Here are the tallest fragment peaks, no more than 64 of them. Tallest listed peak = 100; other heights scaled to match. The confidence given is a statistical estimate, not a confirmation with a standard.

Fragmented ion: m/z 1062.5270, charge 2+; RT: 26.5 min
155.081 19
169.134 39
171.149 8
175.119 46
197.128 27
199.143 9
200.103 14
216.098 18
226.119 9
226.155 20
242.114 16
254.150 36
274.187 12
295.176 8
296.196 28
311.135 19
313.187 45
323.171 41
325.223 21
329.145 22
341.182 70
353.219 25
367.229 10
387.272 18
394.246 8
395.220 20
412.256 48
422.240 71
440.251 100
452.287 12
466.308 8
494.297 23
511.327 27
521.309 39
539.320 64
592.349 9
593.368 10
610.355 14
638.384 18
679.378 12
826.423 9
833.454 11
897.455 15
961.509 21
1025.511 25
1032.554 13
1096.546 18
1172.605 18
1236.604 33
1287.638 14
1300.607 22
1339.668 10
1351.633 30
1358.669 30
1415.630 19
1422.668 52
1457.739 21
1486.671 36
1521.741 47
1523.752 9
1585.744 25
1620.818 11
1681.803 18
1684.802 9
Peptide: VSGPVVVADGM[Oxidation]AGAAM[Oxidation]YELVR (very strong)
Elemental formula: C91H150N24O30S2 | Intensity explained: 77% | Residues whose order the peaks leave open: V1-P4, G10-M11, G13-A14, A15-M16, Y17-E18
Matched peaks:
* 155.08 = GP internal
* 169.13 = PV-CO internal
* 171.15 = VV-CO internal
* 175.12 = y_1
* 197.13 = PV internal
* 199.14 = VV internal
* 200.10 = AGA internal
* 226.12 = b_3-H2O
* 242.11 = SGP internal
* 254.15 = GPV internal
* 274.19 = y_2
* 296.20 = PVV internal
* 313.19 = a_4
* 323.17 = b_4-H2O
* 341.18 = b_4
* 353.22 = GPVV internal
* 387.27 = y_3
* 412.26 = a_5
* 422.24 = b_5-H2O
* 440.25 = b_5
* 511.33 = a_6
* 521.31 = b_6-H2O
* 539.32 = b_6
* 638.38 = b_7
* 679.38 = y_5
* 833.45 = y_7-CH4SO
* 897.46 = y_7
* 961.51 = y_9-CH4SO
* 1025.51 = y_9
* 1032.55 = y_10-CH4SO
* 1096.55 = y_10
* 1236.60 = y_12-CH4SO
* 1300.61 = y_12
* 1351.63 = y_13-CH4SO
* 1415.63 = y_13
* 1422.67 = y_14-CH4SO
* 1486.67 = y_14
* 1521.74 = y_15-CH4SO
* 1585.74 = y_15
* 1684.80 = y_16

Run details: Enzyme used for proteolysis: trypsin. What were the spectra measured on? Q Exactive.